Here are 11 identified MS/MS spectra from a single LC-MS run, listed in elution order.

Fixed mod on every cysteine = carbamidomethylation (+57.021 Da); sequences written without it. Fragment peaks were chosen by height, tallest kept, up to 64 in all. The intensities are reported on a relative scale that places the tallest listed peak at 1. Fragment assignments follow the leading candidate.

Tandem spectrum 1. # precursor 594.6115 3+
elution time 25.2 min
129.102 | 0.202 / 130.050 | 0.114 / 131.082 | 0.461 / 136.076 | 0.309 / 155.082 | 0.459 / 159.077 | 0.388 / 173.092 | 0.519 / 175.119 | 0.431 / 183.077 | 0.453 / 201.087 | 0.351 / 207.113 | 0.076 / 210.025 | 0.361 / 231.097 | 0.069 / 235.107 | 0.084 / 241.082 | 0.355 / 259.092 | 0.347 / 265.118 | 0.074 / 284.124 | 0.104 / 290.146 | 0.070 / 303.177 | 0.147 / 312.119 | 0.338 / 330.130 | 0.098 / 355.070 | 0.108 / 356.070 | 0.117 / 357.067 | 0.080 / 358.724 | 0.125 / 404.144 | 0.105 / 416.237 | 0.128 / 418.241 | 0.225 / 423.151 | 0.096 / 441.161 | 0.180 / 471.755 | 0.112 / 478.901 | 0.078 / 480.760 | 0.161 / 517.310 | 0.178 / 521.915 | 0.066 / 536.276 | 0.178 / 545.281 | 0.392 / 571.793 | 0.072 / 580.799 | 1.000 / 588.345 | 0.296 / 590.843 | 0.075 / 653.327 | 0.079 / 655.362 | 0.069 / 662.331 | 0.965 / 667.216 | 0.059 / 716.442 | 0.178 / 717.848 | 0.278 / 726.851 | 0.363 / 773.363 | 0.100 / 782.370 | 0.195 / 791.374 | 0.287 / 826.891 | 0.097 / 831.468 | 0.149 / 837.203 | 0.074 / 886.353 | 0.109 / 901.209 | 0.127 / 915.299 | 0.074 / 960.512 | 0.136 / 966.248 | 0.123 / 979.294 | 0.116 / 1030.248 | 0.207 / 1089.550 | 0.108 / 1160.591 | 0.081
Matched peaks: y10++ (580.799); y11++ (662.331); a2 (173.092); b2-H2O (183.077); y1 (175.119); y9++ (545.281); y12++ (726.851); internal EE-H2O (241.082); b2 (201.087); internal EE (259.092); b3-H2O (312.119); imm. Y (136.076); y5 (588.345); y13++ (791.374); y12-H2O++ (717.848); y3 (418.241); y13-H2O++ (782.370); b4-H2O (441.161); y6 (716.442); y9-H2O++ (536.276); y4 (517.310); y8++ (480.760); y7 (831.468); y8 (960.512); y7++ (416.237); y6++ (358.724); y8-H2O++ (471.755); y9 (1089.550); b3 (330.130); y14++ (826.891); internal YA (235.107); y10 (1160.591); y11-H2O++ (653.327); internal YA-CO (207.113); y10-H2O++ (571.793); y2 (290.146); internal EE-CO (231.097)
Best hit: EAEEYAEEDKAVKDR, 99%
Mass error: +0.6 ppm
Precursor neutral mass: 1780.813 Da
Stretches of unproven order: none

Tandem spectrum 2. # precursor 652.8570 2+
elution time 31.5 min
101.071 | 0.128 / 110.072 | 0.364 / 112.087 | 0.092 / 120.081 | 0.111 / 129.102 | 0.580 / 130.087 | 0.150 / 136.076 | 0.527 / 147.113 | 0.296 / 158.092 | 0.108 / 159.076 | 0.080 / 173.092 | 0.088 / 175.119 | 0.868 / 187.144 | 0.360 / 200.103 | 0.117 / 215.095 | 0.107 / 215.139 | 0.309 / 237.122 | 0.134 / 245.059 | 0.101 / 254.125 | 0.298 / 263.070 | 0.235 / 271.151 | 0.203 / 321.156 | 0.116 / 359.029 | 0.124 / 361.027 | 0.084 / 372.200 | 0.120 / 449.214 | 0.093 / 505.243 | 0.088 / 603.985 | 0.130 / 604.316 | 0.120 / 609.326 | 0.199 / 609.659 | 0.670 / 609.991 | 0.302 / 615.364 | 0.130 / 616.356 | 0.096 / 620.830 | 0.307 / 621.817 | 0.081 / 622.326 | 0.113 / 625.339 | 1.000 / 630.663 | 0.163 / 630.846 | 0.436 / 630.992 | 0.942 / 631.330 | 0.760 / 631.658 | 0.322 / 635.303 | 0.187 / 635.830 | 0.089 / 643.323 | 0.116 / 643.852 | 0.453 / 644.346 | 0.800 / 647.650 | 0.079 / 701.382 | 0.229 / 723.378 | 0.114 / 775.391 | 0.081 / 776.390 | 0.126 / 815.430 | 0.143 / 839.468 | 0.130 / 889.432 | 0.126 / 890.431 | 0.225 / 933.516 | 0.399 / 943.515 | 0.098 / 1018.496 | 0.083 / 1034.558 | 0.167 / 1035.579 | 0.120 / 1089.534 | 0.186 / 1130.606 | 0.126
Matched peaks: y1 (175.119); p-NH3++ (644.346); imm. Y (136.076); p-H2O++ (643.852); y8 (933.516); b2-NH3 (254.125); b2 (271.151); y9 (1034.558); b8 (839.468); imm. Q (101.071); b10 (1130.606); b3 (372.200); y6 (723.378); b6-NH3 (622.326); y1-NH3 (158.092); y3-NH3 (449.214); imm. R-NH3 (112.087)
Best hit: NRTPLGTVYQR, 99%
Mass error: -0.2 ppm
Precursor neutral mass: 1303.699 Da
Stretches of unproven order: N1-R2, P4-L5, G6-V8, Y9-Q10

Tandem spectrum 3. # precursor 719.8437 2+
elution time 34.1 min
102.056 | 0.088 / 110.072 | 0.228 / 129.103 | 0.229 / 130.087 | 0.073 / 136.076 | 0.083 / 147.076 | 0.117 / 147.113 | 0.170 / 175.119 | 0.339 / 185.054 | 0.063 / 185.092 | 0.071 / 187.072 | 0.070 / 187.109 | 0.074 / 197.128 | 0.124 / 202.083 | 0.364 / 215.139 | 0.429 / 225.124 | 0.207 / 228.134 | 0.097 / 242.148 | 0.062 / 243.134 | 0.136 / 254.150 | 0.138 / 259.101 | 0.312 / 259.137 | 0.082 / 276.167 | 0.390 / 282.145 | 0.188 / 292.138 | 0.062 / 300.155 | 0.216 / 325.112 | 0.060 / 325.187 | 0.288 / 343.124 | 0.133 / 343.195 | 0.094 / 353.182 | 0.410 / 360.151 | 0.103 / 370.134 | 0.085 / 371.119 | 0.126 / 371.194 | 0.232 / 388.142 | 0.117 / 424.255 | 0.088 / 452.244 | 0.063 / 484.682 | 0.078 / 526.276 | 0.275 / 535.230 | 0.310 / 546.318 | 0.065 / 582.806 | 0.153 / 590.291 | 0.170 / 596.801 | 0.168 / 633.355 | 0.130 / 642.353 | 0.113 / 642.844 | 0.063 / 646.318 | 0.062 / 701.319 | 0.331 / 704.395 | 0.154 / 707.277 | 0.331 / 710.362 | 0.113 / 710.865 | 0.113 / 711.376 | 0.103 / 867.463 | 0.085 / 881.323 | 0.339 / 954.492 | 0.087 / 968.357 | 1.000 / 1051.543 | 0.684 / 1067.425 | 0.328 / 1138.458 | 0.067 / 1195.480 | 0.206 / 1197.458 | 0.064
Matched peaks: y10 (1051.543); b2 (202.083); b3 (259.101); internal QLT-H2O (325.187); y10++ (526.276); y1-H2O (129.103); y1 (147.113); y7 (704.395); y6 (633.355); b4-NH3 (371.119); b4 (388.142); a4 (360.151); internal QLT (343.195); imm. E (102.056); y9 (954.492); y8 (867.463); b4-H2O (370.134); imm. Y (136.076); y1-NH3 (130.087); y5 (546.318); b2-NH3 (185.054)
Best hit: SNGEPSYASGQLTK, 99%
Mass error: -0.5 ppm
Precursor neutral mass: 1437.673 Da
Stretches of unproven order: S1-N2, G10-T13

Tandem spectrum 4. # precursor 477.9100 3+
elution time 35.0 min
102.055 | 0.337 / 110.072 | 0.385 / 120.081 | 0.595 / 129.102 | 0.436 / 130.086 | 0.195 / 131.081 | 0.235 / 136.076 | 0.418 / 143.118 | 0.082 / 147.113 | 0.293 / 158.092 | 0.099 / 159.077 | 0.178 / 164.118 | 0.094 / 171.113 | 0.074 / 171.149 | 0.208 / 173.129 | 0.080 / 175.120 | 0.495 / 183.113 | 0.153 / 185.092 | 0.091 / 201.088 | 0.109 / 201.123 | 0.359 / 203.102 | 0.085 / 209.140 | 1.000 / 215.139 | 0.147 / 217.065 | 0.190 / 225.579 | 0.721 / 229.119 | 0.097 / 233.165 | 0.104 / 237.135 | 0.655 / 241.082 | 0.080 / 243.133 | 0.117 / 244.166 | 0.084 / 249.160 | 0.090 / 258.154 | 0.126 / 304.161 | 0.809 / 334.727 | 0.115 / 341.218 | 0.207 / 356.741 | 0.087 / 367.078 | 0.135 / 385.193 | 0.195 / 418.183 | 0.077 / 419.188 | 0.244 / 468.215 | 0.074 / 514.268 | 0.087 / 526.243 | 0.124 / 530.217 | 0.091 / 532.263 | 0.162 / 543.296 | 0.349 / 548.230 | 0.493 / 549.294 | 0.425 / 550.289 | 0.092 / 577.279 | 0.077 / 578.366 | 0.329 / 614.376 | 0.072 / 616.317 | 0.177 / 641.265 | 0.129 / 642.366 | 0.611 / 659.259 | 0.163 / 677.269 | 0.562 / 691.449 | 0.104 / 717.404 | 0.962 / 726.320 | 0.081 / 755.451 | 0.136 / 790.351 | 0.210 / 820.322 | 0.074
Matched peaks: y2 (304.161); b6 (642.366); y5 (677.269); y1 (175.120); y4 (548.230); b5 (543.296); imm. E (102.055); b6-CH4SO (578.366); y3 (419.188); y6 (790.351); y5-H2O (659.259); b7 (755.451); b7-CH4SO (691.449); y1-NH3 (158.092); y4-H2O (530.217); internal PM(+15.99)GLV (514.268)
Best hit: KPM(+15.99)GLVLEEDER, 99%
Mass error: +0.4 ppm
Precursor neutral mass: 1430.708 Da
Stretches of unproven order: K1-L5

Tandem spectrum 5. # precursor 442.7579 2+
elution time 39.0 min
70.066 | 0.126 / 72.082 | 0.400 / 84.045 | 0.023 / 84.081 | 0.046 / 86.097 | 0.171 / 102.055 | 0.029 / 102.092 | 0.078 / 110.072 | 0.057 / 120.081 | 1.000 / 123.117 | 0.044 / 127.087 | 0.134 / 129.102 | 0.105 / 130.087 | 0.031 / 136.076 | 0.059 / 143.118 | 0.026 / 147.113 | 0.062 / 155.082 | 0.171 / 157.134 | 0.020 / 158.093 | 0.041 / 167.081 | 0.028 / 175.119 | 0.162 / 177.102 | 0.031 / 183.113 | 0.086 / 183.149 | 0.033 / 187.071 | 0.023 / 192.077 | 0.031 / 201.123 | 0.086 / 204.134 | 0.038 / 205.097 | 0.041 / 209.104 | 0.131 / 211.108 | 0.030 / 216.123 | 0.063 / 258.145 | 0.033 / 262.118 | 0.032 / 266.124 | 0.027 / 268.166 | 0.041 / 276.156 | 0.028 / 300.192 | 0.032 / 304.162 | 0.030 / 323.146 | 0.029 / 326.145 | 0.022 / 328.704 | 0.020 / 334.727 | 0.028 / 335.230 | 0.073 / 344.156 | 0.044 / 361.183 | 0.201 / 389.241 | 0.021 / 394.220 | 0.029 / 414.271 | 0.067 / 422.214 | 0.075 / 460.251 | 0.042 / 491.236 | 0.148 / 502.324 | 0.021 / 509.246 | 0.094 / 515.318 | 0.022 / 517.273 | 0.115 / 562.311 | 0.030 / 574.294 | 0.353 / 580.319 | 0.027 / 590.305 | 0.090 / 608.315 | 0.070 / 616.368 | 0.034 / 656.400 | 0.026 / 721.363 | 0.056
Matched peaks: imm. V (72.082); imm. L/I (86.097); imm. P (70.066); y1-H2O (129.102); a2 (201.123); y1 (147.113); imm. K-NH3 (84.081); internal GPL (268.166); a3 (258.145); y5++ (300.192); y1-NH3 (130.087); b2-H2O (211.108); a1 (102.055); y2 (276.156); y6 (656.400); imm. E-H2O (84.045); y4 (502.324); y3 (389.241); y6++ (328.704)
Best hit: EVGPLIEK, 99%
Mass error: -0.3 ppm
Precursor neutral mass: 883.501 Da
Stretches of unproven order: E1-V2
Another precursor seems to contribute: AHGGVSVFGGVGER [z=3] - y1 (175.119); b2 (209.104); b3 (266.124); y2 (304.162); b4 (323.146); y3 (361.183); b5 (422.214); y4 (460.251); b6 (509.246); y5 (517.273); y6 (574.294); b7 (608.315); y7 (721.363)

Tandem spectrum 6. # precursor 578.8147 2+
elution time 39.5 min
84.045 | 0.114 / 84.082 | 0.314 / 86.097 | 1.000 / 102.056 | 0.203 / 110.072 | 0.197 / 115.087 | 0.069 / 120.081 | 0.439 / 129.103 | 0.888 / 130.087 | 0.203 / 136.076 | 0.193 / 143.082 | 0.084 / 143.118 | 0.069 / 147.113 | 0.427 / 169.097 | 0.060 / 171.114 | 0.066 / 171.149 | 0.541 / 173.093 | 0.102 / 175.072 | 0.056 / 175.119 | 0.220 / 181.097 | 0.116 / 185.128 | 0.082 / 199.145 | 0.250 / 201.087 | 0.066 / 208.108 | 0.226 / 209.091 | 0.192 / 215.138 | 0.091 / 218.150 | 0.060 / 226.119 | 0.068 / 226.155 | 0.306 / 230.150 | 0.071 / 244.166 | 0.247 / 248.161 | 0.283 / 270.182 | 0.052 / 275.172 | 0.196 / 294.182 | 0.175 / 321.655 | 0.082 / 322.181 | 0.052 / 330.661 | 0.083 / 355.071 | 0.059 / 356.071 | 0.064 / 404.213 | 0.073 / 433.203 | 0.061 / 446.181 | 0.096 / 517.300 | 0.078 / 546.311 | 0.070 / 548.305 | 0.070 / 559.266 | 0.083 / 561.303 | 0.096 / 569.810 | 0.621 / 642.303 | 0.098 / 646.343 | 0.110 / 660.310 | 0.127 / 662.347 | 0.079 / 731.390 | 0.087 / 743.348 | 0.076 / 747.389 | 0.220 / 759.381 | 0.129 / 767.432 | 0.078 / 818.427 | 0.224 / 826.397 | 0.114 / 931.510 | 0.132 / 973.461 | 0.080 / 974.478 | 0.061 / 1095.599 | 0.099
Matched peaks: imm. L/I (86.097); y1-H2O (129.103); p-H2O++ (569.810); y1 (147.113); imm. K-NH3 (84.082); b2-H2O (208.108); y8 (818.427); y7 (747.389); y1-NH3 (130.087); imm. E (102.056); y3 (275.172); b2-NH3 (209.091); y9 (931.510); imm. E-H2O (84.045); y6 (646.343); y5 (517.300); y4 (404.213); b2 (226.119); y2 (218.150)
Best hit: QPIATEIEGAK, 99%
Mass error: +1.1 ppm
Precursor neutral mass: 1155.615 Da
Stretches of unproven order: Q1-P2

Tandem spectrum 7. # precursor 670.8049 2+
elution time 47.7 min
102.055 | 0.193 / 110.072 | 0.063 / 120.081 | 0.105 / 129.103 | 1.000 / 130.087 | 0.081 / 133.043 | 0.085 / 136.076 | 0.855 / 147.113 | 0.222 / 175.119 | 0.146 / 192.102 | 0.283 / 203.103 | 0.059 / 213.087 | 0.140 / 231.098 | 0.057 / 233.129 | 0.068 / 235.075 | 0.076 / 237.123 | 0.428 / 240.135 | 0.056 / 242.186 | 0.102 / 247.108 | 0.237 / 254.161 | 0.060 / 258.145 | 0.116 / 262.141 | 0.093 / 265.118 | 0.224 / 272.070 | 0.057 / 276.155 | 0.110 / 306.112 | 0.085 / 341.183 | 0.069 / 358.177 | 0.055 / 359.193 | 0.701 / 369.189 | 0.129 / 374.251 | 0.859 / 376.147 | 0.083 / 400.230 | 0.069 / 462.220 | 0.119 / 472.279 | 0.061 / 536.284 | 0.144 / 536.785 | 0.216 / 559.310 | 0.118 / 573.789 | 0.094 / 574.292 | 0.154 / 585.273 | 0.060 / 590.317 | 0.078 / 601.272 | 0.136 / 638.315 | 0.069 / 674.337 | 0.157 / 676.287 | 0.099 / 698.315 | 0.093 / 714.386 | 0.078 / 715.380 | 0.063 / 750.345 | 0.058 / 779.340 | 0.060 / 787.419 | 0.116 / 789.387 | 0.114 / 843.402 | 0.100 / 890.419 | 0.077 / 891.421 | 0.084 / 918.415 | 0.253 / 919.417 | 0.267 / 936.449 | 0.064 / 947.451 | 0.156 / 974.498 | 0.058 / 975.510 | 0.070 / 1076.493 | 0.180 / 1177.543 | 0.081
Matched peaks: y1-H2O (129.103); imm. Y (136.076); y3 (359.193); a2 (237.123); b2-H2O (247.108); b2 (265.118); y1 (147.113); imm. E (102.055); y9 (1076.493); y6 (674.337); y8 (947.451); y5 (559.310); y7 (787.419); y2 (262.141); imm. C(cam) (133.043); b3-H2O (376.147); y10 (1177.543); y1-NH3 (130.087); y3-H2O (341.183); y4 (472.279)
Best hit: YTECLDSLPDK, 99%
Mass error: -1.0 ppm
Precursor neutral mass: 1339.595 Da
Stretches of unproven order: none

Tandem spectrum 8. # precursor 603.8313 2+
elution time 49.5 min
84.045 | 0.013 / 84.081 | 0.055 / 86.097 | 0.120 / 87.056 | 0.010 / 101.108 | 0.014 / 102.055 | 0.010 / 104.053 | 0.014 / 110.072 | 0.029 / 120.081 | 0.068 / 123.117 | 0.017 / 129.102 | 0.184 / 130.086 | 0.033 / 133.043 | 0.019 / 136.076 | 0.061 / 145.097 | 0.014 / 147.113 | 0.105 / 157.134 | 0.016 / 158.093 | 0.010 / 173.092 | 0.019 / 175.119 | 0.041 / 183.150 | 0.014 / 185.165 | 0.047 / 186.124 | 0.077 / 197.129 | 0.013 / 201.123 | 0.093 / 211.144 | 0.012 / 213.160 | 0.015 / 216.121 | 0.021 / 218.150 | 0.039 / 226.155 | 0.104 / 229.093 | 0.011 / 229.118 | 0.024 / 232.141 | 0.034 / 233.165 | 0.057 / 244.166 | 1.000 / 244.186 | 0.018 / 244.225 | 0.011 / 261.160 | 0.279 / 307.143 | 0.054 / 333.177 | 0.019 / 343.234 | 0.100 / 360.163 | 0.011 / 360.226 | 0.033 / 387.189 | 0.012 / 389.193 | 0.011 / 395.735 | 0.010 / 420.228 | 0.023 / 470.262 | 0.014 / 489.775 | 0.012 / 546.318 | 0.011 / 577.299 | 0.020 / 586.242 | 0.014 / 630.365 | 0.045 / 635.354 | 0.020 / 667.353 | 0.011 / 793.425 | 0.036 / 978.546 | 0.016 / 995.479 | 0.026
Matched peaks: y1-H2O (129.102); imm. L/I (86.097); y1 (147.113); a2 (201.123); imm. Y (136.076); imm. K-NH3 (84.081); y2 (307.143); y5 (630.365); y6 (793.425); y1-NH3 (130.086); b2 (229.118); y3 (420.228); b5 (577.299); imm. C(cam) (133.043); y8 (978.546); imm. K (101.108); y8++ (489.775); y9++ (546.318)
Best hit: DLGKYPILCK, 99%
Mass error: +0.2 ppm
Precursor neutral mass: 1205.648 Da
Stretches of unproven order: G3-K4, P6-I7

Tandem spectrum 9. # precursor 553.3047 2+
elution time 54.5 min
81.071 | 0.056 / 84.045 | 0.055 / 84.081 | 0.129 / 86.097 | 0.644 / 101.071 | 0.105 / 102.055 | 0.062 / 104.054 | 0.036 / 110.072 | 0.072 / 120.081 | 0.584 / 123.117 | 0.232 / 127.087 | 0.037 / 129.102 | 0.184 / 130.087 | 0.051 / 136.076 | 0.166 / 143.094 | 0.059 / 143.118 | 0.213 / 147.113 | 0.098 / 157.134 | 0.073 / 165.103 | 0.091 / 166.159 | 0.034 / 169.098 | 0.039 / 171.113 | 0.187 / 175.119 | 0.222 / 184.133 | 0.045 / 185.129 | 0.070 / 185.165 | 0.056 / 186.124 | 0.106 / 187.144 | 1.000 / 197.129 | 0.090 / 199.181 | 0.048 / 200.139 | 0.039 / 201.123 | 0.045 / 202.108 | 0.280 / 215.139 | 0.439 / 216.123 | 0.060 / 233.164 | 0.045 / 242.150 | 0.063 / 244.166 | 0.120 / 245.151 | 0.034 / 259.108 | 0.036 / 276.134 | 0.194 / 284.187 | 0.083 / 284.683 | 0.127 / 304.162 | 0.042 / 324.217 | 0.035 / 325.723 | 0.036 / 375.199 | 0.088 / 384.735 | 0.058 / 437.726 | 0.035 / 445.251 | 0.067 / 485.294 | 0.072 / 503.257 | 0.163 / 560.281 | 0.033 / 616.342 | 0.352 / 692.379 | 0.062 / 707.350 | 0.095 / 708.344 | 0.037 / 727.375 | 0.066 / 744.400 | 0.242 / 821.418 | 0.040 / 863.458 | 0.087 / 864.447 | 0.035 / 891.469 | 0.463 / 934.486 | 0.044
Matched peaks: a2 (187.144); imm. L/I (86.097); imm. F (120.081); y7 (891.469); b2 (215.139); y5 (616.342); y6 (744.400); y1 (175.119); internal FQ (276.134); y4 (503.257); imm. Q (101.071); b2-H2O (197.129); y3 (375.199); y6-NH3 (727.375); internal QL (242.150); imm. E (102.055); imm. E-H2O (84.045); y2 (304.162); y7-NH3++ (437.726)
Best hit: TLFQLQAER, 99%
Mass error: +1.9 ppm
Precursor neutral mass: 1104.595 Da
Stretches of unproven order: T1-L2

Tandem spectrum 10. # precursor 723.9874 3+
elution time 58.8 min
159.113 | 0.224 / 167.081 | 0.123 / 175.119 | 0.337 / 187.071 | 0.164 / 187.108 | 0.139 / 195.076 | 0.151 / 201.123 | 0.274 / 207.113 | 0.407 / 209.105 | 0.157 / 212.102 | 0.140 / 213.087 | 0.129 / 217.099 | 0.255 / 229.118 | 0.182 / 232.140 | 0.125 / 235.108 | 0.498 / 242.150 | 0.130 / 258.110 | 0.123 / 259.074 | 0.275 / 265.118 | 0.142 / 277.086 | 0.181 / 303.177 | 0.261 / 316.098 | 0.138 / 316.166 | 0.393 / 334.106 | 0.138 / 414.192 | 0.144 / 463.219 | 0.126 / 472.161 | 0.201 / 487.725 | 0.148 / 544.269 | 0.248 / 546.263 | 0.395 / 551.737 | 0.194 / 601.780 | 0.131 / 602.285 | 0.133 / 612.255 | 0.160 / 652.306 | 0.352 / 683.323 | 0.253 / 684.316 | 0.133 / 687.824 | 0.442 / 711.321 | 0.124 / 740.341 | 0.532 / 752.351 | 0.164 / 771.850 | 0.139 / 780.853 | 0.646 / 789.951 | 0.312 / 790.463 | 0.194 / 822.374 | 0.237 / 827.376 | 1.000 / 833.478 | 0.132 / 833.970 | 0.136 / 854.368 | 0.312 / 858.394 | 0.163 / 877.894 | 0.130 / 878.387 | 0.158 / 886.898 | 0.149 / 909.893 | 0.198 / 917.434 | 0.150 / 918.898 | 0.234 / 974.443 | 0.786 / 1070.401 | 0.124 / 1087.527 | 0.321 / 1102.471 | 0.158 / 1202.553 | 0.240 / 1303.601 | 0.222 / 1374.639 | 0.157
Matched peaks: y8 (827.376); y9 (974.443); y15++ (780.853); y7 (740.341); b2 (235.108); y13++ (687.824); a2 (207.113); y5 (546.263); b3-H2O (316.166); y12++ (652.306); y1 (175.119); y10 (1087.527); y16++ (854.368); internal EM(+15.99)-H2O (259.074); internal VE-CO (201.123); y3 (303.177); b2-H2O (217.099); y6 (683.323); y10++ (544.269); y11 (1202.553); y16-CH4SO++ (822.374); y17++ (918.898); internal SV-CO (159.113); y12 (1303.601); y17-H2O++ (909.893); internal VE (229.118); internal EM(+15.99) (277.086); y14++ (752.351); internal GE (187.071); y13 (1374.639); y17-CH4SO++ (886.898); y9++ (487.725); y8++ (414.192); y5-NH3++ (265.118); internal SV (187.108); y15-H2O++ (771.850); internal EM(+15.99)G-H2O (316.098); internal EM(+15.99)G (334.106); y11++ iso1 (602.285); y11++ (601.780); b4 (463.219); y2 (232.140); internal GEA (258.110)
Best hit: FSVEM(+15.99)GEATDLFSGHNEAGR, 99%
Mass error: -1.3 ppm
Precursor neutral mass: 2168.940 Da
Stretches of unproven order: F1-S2, N16-E17

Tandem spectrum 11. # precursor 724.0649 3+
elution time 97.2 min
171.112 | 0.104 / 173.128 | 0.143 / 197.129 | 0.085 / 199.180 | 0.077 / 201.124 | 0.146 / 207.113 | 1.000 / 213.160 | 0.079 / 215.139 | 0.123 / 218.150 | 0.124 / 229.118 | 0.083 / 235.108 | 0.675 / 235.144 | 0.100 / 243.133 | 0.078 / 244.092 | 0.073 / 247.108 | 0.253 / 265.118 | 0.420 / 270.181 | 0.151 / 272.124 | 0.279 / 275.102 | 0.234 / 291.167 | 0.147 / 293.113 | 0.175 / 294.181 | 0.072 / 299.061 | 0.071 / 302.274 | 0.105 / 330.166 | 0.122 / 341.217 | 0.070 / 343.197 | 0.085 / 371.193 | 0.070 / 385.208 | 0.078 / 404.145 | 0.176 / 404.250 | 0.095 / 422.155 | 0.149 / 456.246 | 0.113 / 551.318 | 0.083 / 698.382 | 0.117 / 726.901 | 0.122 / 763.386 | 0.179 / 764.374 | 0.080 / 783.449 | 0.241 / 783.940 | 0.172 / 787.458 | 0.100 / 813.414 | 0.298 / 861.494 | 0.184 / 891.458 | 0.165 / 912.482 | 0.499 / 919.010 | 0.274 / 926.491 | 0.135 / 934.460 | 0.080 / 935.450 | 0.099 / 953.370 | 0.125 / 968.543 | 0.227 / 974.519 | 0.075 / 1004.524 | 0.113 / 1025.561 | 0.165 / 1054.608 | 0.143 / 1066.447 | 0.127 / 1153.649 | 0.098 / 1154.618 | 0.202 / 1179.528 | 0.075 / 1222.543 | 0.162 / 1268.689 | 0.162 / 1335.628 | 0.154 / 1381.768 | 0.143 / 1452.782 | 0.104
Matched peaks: a2 (207.113); b2 (235.108); internal VDG (272.124); y17++ (919.010); y14++ (783.449); y18++ (968.543); y16++ (861.494); y11 (1268.689); internal GVL (270.181); y2-NH3 (201.124); y12 (1381.768); y8 (926.491); y2 (218.150); y13++ (726.901); y10 (1153.649); internal DVK (343.197); internal DGVL (385.208); internal GVLA (341.217); internal VDGV (371.193)
Best hit: AYVDGVLALDVKEFTFALAK, 99%
Mass error: +0.3 ppm
Precursor neutral mass: 2169.173 Da
Stretches of unproven order: A1-Y2, G5-V6, V11-K12, E13-L18, A19-K20

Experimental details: The biological material was derived from Ectocarpus siliculosus. The study surveys histone post-translational modifications in the brown alga Ectocarpus by mass spectrometry of gel-purified histones. It combines this census with ChIP-seq and RNA-seq of sporophyte and gametophyte generations to relate histone marks to generation-biased gene expression. The deposited runs are identification runs. Digestion enzyme: trypsin. Peptides were fragmented with HCD and the spectra were recorded on Q Exactive HF-X.